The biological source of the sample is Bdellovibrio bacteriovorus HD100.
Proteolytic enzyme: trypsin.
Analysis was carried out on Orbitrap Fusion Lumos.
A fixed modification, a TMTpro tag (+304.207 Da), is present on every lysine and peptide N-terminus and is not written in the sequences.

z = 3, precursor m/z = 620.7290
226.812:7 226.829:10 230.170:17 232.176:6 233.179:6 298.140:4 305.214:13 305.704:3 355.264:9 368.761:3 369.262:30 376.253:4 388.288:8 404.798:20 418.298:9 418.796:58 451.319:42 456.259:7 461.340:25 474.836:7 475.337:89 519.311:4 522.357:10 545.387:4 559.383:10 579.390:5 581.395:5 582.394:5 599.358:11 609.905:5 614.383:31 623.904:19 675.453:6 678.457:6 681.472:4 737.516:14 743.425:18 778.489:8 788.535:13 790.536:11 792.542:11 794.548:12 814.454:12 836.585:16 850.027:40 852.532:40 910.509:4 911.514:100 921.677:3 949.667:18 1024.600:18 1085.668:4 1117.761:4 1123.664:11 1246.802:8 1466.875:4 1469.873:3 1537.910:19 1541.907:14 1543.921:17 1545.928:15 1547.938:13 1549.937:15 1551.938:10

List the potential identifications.
KVLPAEYK
Match confidence: 0.99

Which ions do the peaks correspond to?
y1+ 451.319, y2+ 614.383, y3+ 743.425, y5+ 911.514, y5++ 456.259, y6+ 1024.600, y7+ 1123.664, b1+ 737.516, b1++ 369.262, b2+ 836.585, b2++ 418.796, b3+ 949.667, b3++ 475.337, b5+ 1117.761, b5++ 559.383, b6+ 1246.802, b6++ 623.904, a3+ 921.677, PAE internal 298.140, cleaved tag 305.214

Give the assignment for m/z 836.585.
The annotation at m/z 836.585 is b2+, which stands for the first 2 residues (KV), charge 1+.